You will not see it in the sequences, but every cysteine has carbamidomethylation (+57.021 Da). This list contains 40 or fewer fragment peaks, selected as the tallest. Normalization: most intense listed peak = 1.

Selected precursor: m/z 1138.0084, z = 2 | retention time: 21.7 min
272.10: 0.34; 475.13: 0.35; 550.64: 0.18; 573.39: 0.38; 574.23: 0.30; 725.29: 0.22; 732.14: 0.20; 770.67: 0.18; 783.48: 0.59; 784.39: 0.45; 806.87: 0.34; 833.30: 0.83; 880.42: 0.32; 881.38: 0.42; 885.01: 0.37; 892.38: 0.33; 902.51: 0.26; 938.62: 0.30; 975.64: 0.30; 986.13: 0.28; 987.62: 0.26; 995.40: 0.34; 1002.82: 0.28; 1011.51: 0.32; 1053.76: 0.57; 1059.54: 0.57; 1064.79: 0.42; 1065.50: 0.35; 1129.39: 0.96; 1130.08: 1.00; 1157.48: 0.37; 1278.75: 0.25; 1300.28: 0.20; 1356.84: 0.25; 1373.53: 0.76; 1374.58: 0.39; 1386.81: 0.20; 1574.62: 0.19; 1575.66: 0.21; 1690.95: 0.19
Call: SALEGQDSNPSSSNSSQDSLHK
Posterior probability: 60%
Measured neutral mass: 2274.002 Da
Matched peaks: {"1129.39": "precursor-H2O++", "1373.53": "y13+", "272.10": "b3+", "1002.82": "y19++", "902.51": "b9+", "1575.66": "y15+ iso1", "1574.62": "y15+"}

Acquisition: Species of origin: Mus musculus. Experimental condition: strain: Swiss; material: brain synaptic membrane fraction; time: postnatal day 15; extract: immunoprecipitation, on-bead tryptic digest. The protease used was trypsin. Instrument = Orbitrap Fusion Lumos; fragmentation = HCD. The fragment scans are low resolution (about ±0.5 m/z).